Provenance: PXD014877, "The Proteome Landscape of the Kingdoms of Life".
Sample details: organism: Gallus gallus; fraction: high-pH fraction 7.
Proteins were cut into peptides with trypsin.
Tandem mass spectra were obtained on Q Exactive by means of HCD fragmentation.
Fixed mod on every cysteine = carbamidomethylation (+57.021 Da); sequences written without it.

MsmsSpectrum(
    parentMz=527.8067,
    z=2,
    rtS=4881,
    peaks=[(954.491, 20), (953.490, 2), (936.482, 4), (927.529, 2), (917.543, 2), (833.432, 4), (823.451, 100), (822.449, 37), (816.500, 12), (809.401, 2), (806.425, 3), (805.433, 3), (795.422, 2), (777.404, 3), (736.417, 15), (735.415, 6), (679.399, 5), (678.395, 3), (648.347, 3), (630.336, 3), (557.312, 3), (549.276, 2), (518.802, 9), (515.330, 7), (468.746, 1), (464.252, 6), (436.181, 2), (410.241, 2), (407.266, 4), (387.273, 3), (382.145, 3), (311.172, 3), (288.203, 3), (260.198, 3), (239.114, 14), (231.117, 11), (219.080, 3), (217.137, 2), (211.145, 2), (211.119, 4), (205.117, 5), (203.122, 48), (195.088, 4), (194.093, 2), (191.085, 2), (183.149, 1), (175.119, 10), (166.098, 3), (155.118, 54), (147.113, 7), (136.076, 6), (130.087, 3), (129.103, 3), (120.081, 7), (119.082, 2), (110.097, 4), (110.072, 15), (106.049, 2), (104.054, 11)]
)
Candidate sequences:
* HTPNVVFIK (prob. 0.90)
Modified residues: none | Elemental formula: C50H79N13O12 | Cleavages seen: 6 of 8 | Neutral mass: 1053.599 Da | Stretches of unproven order: P3-V5
Identified fragments: {"110.072": "immonium H", "120.081": "immonium F", "129.103": "y1-H2O", "130.087": "y1-NH3", "147.113": "y1", "211.119": "a2", "239.114": "b2", "260.198": "y2", "407.266": "y3", "518.802": "prec-H2O²⁺", "549.276": "b5", "630.336": "b6-H2O", "648.347": "b6", "777.404": "b7-H2O", "795.422": "b7", "816.500": "y7", "917.543": "y8"}